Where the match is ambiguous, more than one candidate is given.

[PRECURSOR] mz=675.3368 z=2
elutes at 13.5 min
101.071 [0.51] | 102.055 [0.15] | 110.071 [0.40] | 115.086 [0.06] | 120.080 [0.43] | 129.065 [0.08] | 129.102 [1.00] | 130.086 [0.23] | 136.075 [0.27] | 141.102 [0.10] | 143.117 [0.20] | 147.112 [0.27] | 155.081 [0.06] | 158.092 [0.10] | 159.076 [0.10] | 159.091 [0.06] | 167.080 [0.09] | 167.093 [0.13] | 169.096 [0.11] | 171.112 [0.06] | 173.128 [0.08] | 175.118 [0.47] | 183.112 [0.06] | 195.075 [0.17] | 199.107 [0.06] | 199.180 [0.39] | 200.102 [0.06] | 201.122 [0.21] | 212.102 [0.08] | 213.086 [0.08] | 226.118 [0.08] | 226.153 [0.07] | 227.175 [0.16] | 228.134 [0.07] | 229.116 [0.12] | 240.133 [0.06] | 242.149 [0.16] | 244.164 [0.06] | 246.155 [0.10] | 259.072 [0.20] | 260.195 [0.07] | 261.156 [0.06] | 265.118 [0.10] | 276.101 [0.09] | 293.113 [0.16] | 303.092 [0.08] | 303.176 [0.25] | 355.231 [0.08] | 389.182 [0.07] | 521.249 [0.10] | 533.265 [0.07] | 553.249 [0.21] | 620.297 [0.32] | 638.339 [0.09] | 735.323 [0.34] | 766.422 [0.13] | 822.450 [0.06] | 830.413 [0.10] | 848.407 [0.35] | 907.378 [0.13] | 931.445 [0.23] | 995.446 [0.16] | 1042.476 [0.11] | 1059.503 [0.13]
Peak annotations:
- y1 +R, 175.12
- y2 +Q, 303.18
- y4 +TE, 533.27
- y5 +S, 620.30
- y6 +D, 735.32
- y7 +L, 848.41
- y8 +M(+15.99), 995.45
- b2 +IL, 227.18
- b3 +Q, 355.23
- y1-NH3, 158.09
- y8-CH4SO, 931.45
- y9-CH4SO, 1059.50
- y9-H2O++, 553.25
- a2, 199.18
- int LQM(+15.99), 389.18
- Imm-Q, 101.07
- Imm-E, 102.06
Proposed peptide: ILQM(+15.99)LDSTEQR
How sure: 99%
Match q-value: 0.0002

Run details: Cleavage enzyme: trypsin. Instrument used: Q Exactive HF. Fragmentation used: HCD.